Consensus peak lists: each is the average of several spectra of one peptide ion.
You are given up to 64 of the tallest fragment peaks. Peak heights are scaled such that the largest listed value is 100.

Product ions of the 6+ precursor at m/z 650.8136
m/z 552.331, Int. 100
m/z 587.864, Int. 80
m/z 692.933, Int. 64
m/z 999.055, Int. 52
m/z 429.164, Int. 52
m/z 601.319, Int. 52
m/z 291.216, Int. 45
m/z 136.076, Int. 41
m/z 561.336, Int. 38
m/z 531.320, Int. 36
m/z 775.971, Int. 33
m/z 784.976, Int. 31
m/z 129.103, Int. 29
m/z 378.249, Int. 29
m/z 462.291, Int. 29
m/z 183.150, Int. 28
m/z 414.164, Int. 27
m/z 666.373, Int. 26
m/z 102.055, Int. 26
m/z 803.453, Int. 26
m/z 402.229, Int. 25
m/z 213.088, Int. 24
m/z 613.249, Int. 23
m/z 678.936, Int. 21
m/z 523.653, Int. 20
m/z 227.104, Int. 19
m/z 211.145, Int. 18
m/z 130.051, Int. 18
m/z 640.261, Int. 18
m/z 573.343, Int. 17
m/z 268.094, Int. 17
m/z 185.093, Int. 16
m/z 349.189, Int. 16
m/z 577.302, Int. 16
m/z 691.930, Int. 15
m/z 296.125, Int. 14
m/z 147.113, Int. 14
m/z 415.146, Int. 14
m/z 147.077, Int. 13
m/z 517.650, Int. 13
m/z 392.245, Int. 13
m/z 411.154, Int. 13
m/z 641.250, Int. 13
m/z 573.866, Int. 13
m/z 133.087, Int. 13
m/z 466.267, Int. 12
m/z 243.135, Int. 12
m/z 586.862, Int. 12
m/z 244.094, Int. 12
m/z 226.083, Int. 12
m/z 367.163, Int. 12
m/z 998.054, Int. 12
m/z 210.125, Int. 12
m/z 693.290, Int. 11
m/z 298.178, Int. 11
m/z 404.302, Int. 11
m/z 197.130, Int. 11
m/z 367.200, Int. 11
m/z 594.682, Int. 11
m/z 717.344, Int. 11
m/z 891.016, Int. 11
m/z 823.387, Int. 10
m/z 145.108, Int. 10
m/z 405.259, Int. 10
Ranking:
1. (+144.10)-K(+144.10)SPSDVK(+144.10)PLPSPDTDVPLSS(+79.97)VEIENPETS(+79.97)DQ [15%]
2. (+144.10)-K(+144.10)SPSDVK(+144.10)PLPSPDTDVPLS(+79.97)SVEIENPETS(+79.97)DQ [15%]
3. (+144.10)-K(+144.10)SPSDVK(+144.10)PLPSPDTDVPLSS(+79.97)VEIENPET(+79.97)SDQ [10%]
4. (+144.10)-K(+144.10)SPSDVK(+144.10)PLPSPDTDVPLS(+79.97)SVEIENPET(+79.97)SDQ [10%]
Fragment assignments, assuming the first: {"102.055": "imm(E)", "130.051": "y1-NH3", "145.108": "whole tag", "147.077": "y1", "244.094": "y2-H2O", "298.178": "LPS internal", "392.245": "b7+++", "402.229": "b5++", "429.164": "PDTD internal", "462.291": "b9+++", "523.653": "b11+++", "587.864": "b7++", "613.249": "PSPDTD internal", "666.373": "b15+++", "692.933": "b9++", "693.290": "PLSS(+79.97)VE internal", "775.971": "b11-H2O++", "784.976": "b11++", "803.453": "b5", "891.016": "b13++", "999.055": "b15++"}

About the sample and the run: Organism: Plasmodium falciparum. Method used for fragmentation: HCD.